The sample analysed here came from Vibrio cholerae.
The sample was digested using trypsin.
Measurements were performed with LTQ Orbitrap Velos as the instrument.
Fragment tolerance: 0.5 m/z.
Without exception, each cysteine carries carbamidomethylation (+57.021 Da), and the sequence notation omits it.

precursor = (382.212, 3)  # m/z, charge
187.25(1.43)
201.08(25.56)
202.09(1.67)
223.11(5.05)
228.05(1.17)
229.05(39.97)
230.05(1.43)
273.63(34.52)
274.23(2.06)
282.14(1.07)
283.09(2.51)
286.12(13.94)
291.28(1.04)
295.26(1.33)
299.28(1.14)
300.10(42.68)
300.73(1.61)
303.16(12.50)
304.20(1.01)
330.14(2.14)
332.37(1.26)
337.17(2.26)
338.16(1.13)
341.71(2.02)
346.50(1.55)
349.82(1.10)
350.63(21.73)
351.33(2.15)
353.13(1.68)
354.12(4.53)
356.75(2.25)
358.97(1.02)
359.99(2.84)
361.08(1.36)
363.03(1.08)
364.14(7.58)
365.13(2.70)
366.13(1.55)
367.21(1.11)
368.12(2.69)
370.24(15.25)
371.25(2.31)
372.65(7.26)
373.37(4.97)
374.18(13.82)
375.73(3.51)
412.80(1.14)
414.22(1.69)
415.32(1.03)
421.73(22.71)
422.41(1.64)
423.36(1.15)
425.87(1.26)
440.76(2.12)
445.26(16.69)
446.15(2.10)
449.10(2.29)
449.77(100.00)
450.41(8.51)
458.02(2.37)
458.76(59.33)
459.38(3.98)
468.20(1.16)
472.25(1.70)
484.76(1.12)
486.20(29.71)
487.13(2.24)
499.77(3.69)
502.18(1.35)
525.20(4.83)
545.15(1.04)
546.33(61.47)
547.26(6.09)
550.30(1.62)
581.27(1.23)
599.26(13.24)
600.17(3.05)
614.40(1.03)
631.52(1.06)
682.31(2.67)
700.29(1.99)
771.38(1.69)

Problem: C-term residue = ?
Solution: Lysine [K].

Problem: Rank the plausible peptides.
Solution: DIADAITAAGVK
Confidence in the match: high, 98%
Other contenders: nothing close

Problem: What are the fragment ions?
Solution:
- a2, 201.08
- y5^2+, 223.11
- b2, 229.05
- y6^2+, 273.63
- y3-NH3, 286.12
- b3 or b6^2+, 300.10
- y3, 303.16
- y7^2+, 330.14
- b7^2+, 350.63
- y4, 374.18
- b9^2+, 421.73
- y5, 445.26
- y5 isotope, 446.15
- y10-H2O^2+ or b10^2+, 449.77
- y10^2+, 458.76
- b5, 486.20
- b5 isotope, 487.13
- b11^2+, 499.77
- y6, 546.33
- y6 isotope, 547.26
- b6, 599.26
- b6 isotope, 600.17
- b7-H2O, 682.31

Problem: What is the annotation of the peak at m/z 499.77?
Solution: m/z 499.77 = b11^2+; the first 11 residues (DIADAITAAGV), charge 2+.

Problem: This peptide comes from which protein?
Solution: Large ribosomal subunit protein bL9 (rplI, Q9KUY9), residues 98 to 109.